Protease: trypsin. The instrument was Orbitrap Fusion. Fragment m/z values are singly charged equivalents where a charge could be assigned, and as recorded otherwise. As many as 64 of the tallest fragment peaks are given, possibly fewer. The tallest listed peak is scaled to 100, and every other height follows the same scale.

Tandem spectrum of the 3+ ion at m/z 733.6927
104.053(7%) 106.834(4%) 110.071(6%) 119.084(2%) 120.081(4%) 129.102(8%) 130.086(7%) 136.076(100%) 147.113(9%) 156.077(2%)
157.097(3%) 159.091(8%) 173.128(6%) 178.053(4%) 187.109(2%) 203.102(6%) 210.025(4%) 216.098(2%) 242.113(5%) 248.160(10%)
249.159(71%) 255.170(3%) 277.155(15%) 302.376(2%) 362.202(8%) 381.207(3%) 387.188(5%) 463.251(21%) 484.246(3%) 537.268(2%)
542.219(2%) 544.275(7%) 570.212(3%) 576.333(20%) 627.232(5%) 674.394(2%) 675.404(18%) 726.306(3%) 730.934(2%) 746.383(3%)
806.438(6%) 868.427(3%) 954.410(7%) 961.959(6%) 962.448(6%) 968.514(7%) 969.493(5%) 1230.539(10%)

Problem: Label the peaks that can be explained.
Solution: 104.053 (imm. M) | 110.071 (imm. H) | 129.102 (y1-H2O) | 130.086 (y1-NH3) | 136.076 (imm. Y) | 147.113 (y1) | 157.097 (internal GV) | 216.098 (internal TN) | 248.160 (y2) | 249.159 (a2) | 277.155 (b2) | 362.202 (y3) | 463.251 (y4) | 576.333 (y5) | 675.404 (y6) | 806.438 (y7) | 961.959 (y17^2+) | 969.493 (y8)

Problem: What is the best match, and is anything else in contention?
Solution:
  YITESDHGVLDYMVITNTK (confidence 99%)

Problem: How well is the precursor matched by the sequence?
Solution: The deviation from the calculated m/z of 733.6928 is -0.1 ppm.

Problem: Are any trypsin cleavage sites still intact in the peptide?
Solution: The peptide contains none.

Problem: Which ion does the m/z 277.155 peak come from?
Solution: What appears at m/z 277.155 is b2, namely the first 2 residues (YI), charge 1+.